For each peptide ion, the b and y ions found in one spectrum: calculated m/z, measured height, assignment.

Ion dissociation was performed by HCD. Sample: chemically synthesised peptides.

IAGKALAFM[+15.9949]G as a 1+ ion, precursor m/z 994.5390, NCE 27
185.128 63 b2
223.075 108 y2
370.143 134 y3
370.245 253 b4
441.180 50 y4
441.282 645 b5
554.264 137 y5
554.366 772 b6
625.301 130 y6
625.403 999 b7
753.396 79 y7
772.472 813 b8
810.418 264 y8
881.455 61 y9
919.507 385 b9

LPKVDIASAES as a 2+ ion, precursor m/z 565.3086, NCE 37
106.050 999 y1
211.144 241 b2
235.092 308 y2
277.171 26 b5^2
306.130 52 y3
333.713 22 b6^2
339.239 280 b3
369.231 80 b7^2
393.162 28 y4
412.747 97 b8^2
438.307 254 b4
448.266 65 b9^2
553.334 826 b5
666.419 526 b6
737.456 659 b7
824.488 630 b8
895.525 542 b9
919.473 43 y9
1016.526 54 y10
1024.567 28 b10

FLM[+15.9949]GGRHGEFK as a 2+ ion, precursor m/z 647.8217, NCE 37
147.113 835 y1
261.160 697 b2
294.181 999 y2
444.228 115 y8^2
480.245 98 y4
501.235 208 b9^2
517.745 243 y9^2
574.287 153 y10^2
617.304 194 y5
830.427 141 y7
887.448 924 y8
1001.462 149 b9
1034.484 475 y9

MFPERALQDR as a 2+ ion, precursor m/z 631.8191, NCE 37
175.119 999 y1
279.116 118 b2
290.146 75 y2
379.717 268 y6^2
418.204 68 y3
492.765 381 y8^2
531.289 68 y4
566.299 119 y9^2
602.326 276 y5
661.313 47 b5
845.434 51 b7
973.492 59 b8
984.522 43 y8
1088.519 400 b9

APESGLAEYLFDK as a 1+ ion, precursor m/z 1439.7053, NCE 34
147.113 142 y1
169.097 102 b2
262.140 402 y2
298.140 196 b3
385.172 93 b4
409.208 746 y3
442.193 298 b5
522.292 494 y4
555.277 999 b6
626.314 414 b7
685.356 807 y5
755.357 794 b8
814.398 399 y6
885.435 464 y7
918.420 499 b9
998.519 119 y8
1031.504 176 b10
1055.541 117 y9
1142.573 195 y10
1178.573 64 b11
1271.615 48 y11
1293.600 74 b12
1368.668 105 y12

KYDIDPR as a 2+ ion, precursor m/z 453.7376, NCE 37
175.119 163 y1
272.172 999 y2
292.166 16 b2
387.199 2 y3
407.193 27 b3
500.283 9 y4
520.277 4 b4
615.310 20 y5
635.304 21 b5
778.373 19 y6

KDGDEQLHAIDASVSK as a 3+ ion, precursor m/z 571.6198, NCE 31
147.113 467 y1
234.145 694 y2
244.129 122 b2
333.213 73 y3
416.178 93 b4
420.245 39 y4
462.215 545 b8^2
464.248 417 y9^2
491.282 259 y5
497.733 314 b9^2
554.275 216 b10^2
584.820 53 y11^2
606.309 249 y6
611.789 246 b11^2
647.307 251 b12^2
649.341 193 y12^2
690.823 277 b13^2
706.854 58 y13^2
719.393 455 y7
735.365 444 y14^2
740.357 88 b14^2
783.873 153 b15^2
786.363 326 b7
790.430 545 y8
792.879 999 y15^2
927.489 187 y9
1040.573 55 y10

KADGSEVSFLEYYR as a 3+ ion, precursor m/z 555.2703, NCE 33
175.119 207 y1
200.139 28 b2
315.166 47 b3
338.182 136 y2
344.169 11 b7^2
372.188 50 b4
372.190 50 y5^2
387.685 58 b8^2
445.724 6 y6^2
459.220 40 b5
461.219 13 b9^2
489.240 9 y7^2
501.246 520 y3
588.262 418 b6
630.288 999 y4
687.331 198 b7
743.372 641 y5
774.363 235 b8
890.441 240 y6
921.431 238 b9
977.473 228 y7
1034.515 22 b10
1076.541 10 y8
1163.558 11 b11

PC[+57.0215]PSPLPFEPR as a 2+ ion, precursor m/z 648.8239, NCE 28
175.119 28 y1
258.091 999 b2
272.172 131 y2
323.171 21 y5^2
428.240 76 y7^2
442.175 75 b4
471.756 15 y8^2
520.282 153 y9^2
548.283 13 y4
600.298 221 y10^2
645.336 133 y5
652.312 29 b6
855.472 188 y7
942.504 43 y8
1025.476 26 b9
1039.557 843 y9

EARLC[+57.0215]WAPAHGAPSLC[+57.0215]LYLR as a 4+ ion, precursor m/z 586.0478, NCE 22
175.119 69 y1
282.679 116 y4^2
288.203 166 y2
362.694 458 y5^2
408.695 32 b6^2
419.236 86 y6^2
444.213 120 b7^2
451.266 811 y3
502.242 46 b14^3
511.279 33 y8^2
528.258 39 b9^2
539.937 26 b15^3
564.350 999 y4
571.296 55 y15^3
593.280 27 b16^3
596.788 26 b10^2
630.303 25 b5
643.837 24 y11^2
660.817 221 b12^2
662.334 29 y17^3
709.343 47 b13^2
714.368 36 y18^3
724.381 915 y5
727.882 203 y13^2
752.859 812 b14^2
763.401 48 y14^2
809.401 808 b15^2
837.465 24 y6
856.440 91 y15^2
887.419 27 b7
889.417 347 b16^2
945.959 90 b17^2

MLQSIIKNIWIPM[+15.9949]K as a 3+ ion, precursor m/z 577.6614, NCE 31
147.113 49 y1
245.132 170 b2
294.148 65 y2
373.190 95 b3
391.201 999 y3
460.222 14 b4
464.768 8 b8^2
504.285 125 y4
523.297 53 y8^2
573.307 10 b5
579.839 44 y9^2
636.381 27 y10^2
679.897 181 y11^2
686.391 31 b6
690.364 133 y5
743.926 180 y12^2
800.468 89 y13^2
803.448 13 y6
814.486 9 b7
917.491 77 y7
928.528 76 b8
1045.586 50 y8
1158.670 34 y9

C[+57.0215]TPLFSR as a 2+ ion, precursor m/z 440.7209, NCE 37
175.119 166 y1
262.086 65 b2
262.151 86 y2
310.182 88 y5^2
409.219 317 y3
522.303 326 y4
619.356 999 y5
720.404 19 y6

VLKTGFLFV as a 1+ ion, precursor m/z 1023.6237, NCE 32
213.160 169 b2
265.155 175 y2
341.255 257 b3
378.239 62 y3
442.302 687 b4
499.324 278 b5
525.307 20 y4
646.392 795 b6
683.376 129 y6
759.476 999 b7
811.471 677 y7
906.545 641 b8
924.555 245 y8